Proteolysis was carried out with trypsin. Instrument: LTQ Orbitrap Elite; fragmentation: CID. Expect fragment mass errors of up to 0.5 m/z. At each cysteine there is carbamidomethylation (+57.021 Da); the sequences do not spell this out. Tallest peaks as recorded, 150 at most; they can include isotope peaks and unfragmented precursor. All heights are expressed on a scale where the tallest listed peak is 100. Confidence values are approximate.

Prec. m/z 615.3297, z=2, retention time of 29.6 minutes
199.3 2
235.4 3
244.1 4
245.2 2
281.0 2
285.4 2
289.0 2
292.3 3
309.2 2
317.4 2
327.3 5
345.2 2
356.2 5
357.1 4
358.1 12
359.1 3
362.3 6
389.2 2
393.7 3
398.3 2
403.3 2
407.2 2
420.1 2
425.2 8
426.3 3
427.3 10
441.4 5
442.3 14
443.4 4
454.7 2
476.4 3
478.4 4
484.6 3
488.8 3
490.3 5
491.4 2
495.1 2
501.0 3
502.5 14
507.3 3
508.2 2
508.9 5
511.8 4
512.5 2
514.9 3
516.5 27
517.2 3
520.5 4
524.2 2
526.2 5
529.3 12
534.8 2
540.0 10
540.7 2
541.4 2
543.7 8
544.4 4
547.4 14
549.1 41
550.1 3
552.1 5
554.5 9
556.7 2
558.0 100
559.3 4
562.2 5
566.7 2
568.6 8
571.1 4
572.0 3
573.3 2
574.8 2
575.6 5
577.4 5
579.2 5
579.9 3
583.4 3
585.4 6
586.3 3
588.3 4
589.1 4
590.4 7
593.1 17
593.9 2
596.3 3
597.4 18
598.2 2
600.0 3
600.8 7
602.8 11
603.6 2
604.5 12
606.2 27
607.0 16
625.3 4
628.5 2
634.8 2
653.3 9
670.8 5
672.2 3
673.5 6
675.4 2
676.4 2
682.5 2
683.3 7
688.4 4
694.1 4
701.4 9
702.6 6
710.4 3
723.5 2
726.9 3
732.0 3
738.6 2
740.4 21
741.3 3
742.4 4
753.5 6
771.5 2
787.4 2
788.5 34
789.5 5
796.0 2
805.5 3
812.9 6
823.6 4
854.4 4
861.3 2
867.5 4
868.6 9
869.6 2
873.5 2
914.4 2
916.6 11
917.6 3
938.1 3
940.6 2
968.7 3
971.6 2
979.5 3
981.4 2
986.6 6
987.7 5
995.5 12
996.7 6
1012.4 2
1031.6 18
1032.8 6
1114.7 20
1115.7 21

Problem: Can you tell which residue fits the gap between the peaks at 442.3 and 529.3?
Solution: That is a gap of 87.0, so it matches serine (S) (residue mass 87.0).

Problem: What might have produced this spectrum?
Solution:
* VVYKGPGSPTQP - 0.99

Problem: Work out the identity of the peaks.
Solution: b2 (199.3) | b3 (362.3) | y4-NH3 (425.2) | y4-NH3 isotope (426.3) | y4 (442.3) | y4 isotope (443.4) | b4 (490.3) | y10 2+ (516.5) | y5 (529.3) | b5 (547.4) | b11-H2O 2+ (549.1) | b11 2+ (558.0) | b7 (701.4) | y8 (740.4) | y8 isotope (741.3) | b8 (788.5) | b8 isotope (789.5) | y9 (868.6) | y9 isotope (869.6) | b10 (986.6) | b10 isotope (987.7) | y10 (1031.6) | y10 isotope (1032.8) | b11 (1114.7)